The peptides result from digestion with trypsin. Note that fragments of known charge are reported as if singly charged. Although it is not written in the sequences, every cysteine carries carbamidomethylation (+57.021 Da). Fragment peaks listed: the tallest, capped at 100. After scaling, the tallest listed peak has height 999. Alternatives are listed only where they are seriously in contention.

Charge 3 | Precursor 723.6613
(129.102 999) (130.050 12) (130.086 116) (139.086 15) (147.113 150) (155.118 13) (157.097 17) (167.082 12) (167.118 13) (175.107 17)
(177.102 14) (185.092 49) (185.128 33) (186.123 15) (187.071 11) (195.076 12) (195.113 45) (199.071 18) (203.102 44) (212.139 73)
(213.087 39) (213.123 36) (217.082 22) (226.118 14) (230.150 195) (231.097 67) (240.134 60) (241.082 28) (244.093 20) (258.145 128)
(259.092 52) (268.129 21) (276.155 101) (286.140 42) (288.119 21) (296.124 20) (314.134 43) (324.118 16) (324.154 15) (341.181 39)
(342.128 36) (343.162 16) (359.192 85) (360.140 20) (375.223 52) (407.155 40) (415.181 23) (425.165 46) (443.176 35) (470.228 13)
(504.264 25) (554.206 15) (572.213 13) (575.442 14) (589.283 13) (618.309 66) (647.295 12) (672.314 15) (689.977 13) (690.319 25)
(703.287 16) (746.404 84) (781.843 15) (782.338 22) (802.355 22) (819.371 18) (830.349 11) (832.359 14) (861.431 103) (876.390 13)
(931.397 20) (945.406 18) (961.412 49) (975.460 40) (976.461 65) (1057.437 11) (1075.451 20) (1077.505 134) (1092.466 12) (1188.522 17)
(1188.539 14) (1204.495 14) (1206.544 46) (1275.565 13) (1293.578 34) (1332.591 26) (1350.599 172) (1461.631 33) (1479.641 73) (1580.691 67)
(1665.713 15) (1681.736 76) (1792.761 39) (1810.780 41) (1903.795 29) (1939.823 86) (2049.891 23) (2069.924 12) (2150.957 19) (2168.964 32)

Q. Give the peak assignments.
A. [(147.113, "y1"), (276.155, "y2"), (375.223, "y3"), (504.264, "y4"), (618.309, "y5"), (746.404, "y6"), (861.431, "y7"), (976.461, "y8"), (1077.505, "y9"), (1206.544, "y10"), (1293.578, "y11"), (647.295, "y11^2"), (1350.599, "y12"), (1479.641, "y13"), (1580.691, "y14"), (1681.736, "y15"), (1810.780, "y16"), (1939.823, "y17"), (689.977, "y18^3"), (230.150, "b2"), (359.192, "b3"), (589.283, "b5"), (819.371, "b7"), (876.390, "b8"), (1092.466, "b10"), (1665.713, "b15"), (129.102, "y1-H2O"), (130.086, "y1-NH3"), (258.145, "y2-H2O"), (1188.539, "y10-H2O"), (1275.565, "y11-H2O"), (1332.591, "y12-H2O"), (1461.631, "y13-H2O"), (781.843, "y14-H2O^2"), (782.338, "y14-NH3^2"), (1792.761, "y16-H2O"), (961.412, "y17-H2O^2"), (2049.891, "y18-H2O"), (212.139, "b2-H2O"), (213.123, "b2-NH3"), (341.181, "b3-H2O"), (470.228, "b4-H2O"), (286.140, "b5-H2O^2"), (672.314, "b6-H2O"), (945.406, "b9-H2O"), (1075.451, "b10-NH3"), (703.287, "b13-H2O^2"), (2168.964, "p"), (175.107, "int TT-CO"), (185.092, "int TT-H2O"), (187.071, "int EG"), (199.071, "int SE-H2O"), (203.102, "int TT"), (213.087, "int ET-H2O"), (217.082, "int SE"), (231.097, "int ET"), (241.082, "int EE-H2O"), (244.093, "int NE"), (259.092, "int EE"), (288.119, "int TEG"), (342.128, "int EET-H2O"), (343.162, "int NEV"), (360.140, "int EET")]

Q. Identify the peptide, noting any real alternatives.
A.
1. TKEETTEGSETDDKNEVEK | high, 99%